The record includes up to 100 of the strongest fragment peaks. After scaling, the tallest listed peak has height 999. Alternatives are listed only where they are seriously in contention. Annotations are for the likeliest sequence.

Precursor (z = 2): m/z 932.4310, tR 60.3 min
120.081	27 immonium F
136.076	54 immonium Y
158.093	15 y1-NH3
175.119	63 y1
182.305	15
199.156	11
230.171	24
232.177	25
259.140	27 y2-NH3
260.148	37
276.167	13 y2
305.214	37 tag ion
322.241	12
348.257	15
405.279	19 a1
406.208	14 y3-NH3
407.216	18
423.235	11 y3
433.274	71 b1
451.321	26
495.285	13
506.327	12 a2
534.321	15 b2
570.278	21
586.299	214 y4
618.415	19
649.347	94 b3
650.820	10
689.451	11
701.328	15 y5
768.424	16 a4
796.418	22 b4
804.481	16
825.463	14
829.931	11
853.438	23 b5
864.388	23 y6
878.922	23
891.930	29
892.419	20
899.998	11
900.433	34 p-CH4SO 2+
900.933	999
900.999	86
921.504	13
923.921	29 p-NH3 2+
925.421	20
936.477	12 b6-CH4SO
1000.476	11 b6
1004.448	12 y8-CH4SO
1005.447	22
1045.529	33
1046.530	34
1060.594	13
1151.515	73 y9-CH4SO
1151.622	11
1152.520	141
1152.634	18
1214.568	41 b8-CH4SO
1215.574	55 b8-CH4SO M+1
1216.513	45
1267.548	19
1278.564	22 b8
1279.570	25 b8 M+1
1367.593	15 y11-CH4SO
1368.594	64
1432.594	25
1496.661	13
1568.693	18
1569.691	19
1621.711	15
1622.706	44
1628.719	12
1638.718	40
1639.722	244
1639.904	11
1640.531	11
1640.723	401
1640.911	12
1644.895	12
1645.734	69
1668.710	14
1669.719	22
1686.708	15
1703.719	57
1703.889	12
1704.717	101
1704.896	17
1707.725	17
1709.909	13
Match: (tmtpro)-QTDFGM(ox)YDYFTR [high]
Modifications: a TMTpro tag on the N-terminus and oxidation on M6
Molecular formula: C78[13C]7H119N17[15N]2O26S
Monoisotopic mass: 1862.8470 Da
Precursor error: +0.2 ppm
Intensity explained: 26%
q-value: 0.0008
Protein: Phosphatidylinositol 4-kinase alpha (Pi4ka, E9Q3L2)
Organism: Mus musculus
Measured neutral mass: 1862.847 Da
Order not fixed by the main ion series: none

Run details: The analysed material came from Mus musculus. Sample conditions: extract: streptavidin-enriched biotinylated proteins; fraction: fraction 6. Enzymatic digestion was performed using trypsin. Fragmentation by HCD.